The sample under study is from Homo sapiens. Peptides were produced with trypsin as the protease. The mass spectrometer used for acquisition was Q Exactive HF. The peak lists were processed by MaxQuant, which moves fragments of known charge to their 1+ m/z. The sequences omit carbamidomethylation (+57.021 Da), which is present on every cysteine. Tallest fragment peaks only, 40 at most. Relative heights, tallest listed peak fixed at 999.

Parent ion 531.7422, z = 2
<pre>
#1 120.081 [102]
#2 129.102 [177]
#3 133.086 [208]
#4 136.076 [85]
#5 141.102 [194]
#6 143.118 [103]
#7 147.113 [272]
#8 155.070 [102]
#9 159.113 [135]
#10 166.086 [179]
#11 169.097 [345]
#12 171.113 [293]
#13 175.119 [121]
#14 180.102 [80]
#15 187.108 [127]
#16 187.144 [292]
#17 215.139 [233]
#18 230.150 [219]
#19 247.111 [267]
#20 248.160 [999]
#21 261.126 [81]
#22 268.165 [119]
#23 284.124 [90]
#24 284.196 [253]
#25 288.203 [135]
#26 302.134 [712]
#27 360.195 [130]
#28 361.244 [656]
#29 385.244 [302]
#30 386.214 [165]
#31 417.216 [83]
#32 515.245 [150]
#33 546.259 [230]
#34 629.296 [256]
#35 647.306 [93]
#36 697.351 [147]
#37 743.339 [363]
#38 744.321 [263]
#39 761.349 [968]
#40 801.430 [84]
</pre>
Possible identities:
1. VM[+15.9949]LGETNPAD (99%)
Modified residues: oxidation on M2; Mass error: -0.1 ppm; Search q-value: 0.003; Neutral mass: 1061.470 Da; Residues the ladder does not order: V1-M2, P8-D10
Assignments:
y3	302.134
b2	247.111
b3	360.195
b4	417.216
b5	546.259
b6	647.306
b7	761.349
y3-H2O	284.124
b6-H2O	629.296
b7-CH4SO	697.351
b7-H2O	743.339
b7-NH3	744.321